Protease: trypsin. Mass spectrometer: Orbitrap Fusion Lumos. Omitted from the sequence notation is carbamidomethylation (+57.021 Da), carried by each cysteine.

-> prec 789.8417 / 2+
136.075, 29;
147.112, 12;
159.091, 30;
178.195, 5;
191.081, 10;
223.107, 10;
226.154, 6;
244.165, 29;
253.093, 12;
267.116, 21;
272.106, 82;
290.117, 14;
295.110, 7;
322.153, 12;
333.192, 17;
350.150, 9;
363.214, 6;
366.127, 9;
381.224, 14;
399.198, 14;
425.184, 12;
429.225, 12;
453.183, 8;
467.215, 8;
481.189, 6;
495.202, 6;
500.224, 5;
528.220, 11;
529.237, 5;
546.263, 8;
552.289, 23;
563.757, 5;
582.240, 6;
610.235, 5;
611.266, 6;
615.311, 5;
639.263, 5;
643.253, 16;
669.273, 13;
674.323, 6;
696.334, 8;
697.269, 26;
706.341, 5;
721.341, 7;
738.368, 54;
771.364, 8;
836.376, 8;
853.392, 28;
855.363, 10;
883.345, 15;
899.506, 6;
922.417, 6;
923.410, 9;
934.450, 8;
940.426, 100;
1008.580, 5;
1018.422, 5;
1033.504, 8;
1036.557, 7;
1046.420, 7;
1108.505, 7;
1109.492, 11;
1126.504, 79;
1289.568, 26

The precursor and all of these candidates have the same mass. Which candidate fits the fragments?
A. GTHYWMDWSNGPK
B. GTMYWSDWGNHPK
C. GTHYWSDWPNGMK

B

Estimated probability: 0.99
What each peak is: y1 147.112 | y2 244.165 | y3 381.224 | y5 552.289 | y6 738.368 | y7 853.392 | y8 940.426 | y9 1126.504 | y9 2+ 563.757 | y10 1289.568 | b3 290.117 | b4 453.183 | b5 639.263 | y2-H2O 226.154 | y3-H2O 363.214 | y6-NH3 721.341 | y8-H2O 922.417 | b3-H2O 272.106 | a4 425.184 | a5 611.266 | int(MY-CO) 267.116 | int(MY) 295.110 | int(YW-CO) 322.153 | int(YW) 350.150 | int(MYW) 481.189 | int(TMYW) 582.240 | immonium Y 136.075 | immonium W 159.091